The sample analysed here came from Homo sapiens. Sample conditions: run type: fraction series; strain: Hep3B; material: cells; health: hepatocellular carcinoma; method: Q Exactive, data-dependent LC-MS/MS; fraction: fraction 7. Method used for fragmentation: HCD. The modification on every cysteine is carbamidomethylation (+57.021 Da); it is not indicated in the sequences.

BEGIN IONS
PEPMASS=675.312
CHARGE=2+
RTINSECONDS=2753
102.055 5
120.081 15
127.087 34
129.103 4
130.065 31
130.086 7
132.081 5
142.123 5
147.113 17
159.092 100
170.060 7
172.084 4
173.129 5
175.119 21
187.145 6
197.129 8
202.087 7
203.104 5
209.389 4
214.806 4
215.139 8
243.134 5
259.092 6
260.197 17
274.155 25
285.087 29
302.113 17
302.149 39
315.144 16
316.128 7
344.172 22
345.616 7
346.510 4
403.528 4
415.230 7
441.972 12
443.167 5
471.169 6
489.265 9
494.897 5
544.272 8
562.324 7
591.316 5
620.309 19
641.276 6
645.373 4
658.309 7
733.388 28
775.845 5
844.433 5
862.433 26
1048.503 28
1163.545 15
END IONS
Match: WDWELMNDIK (prob. 0.99)
Mods: none
Monoisotopic mass: 1348.6122 Da
Bond coverage: 8 of 9
Taxon: Homo sapiens
Residues the ladder does not order: N7-D8
Identified fragments:
ion	m/z
W immonium	159.092
y5-NH3++	302.149
y6	733.388
y8	1048.503
y7	862.433
y5	620.309
b2	302.113
y2	260.197
y1	147.113
y9	1163.545
y4	489.265
int. EL-CO	215.139
int. WE	316.128
y1-NH3	130.086
int. EL	243.134
E immonium	102.055
y7-H2O	844.433
y1-H2O	129.103